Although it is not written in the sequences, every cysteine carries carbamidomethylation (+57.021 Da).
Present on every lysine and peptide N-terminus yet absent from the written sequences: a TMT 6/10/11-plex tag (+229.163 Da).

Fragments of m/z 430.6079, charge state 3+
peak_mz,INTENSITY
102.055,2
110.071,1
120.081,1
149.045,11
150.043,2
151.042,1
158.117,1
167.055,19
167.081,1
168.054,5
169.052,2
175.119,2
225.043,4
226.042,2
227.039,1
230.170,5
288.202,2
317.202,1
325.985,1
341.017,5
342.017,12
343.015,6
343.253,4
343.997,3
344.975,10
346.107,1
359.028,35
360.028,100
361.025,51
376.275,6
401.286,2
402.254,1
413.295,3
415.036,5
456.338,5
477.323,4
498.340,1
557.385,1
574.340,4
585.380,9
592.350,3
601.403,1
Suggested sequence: LIELDTK
Chance of being right: 90%
Modifications: only the fixed ones
Chemical formula: C53[13C]8H106N10[15N]2O17
Calculated monoisotopic mass: 1288.8008 Da
Intensity explained: 13%
Bond coverage: 6 of 6
Source protein: Glutamine--fructose-6-phosphate aminotransferase [isomerizing] (glmS, A0ABX6NHY8)
Residues: 51-57
Taxon: Oceanidesulfovibrio marinus
Observed mass: 1288.802 Da
Order taken from the database: none
Marked peaks: 585.380 [b3], 376.275 [y1], 456.338 [b2], 230.170 [tag ion], 477.323 [y2], 343.253 [b1], 574.340 [y3-H2O], 592.350 [y3], 102.055 [immonium E], 557.385 [a3]

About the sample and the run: The biological source of the sample is Oceanidesulfovibrio marinus. Experimental condition: run type: fraction series; strain: CS1; material: cells. Proteolytic enzyme: trypsin. The fragmentation method was HCD, and the measurements were made on Q Exactive Plus.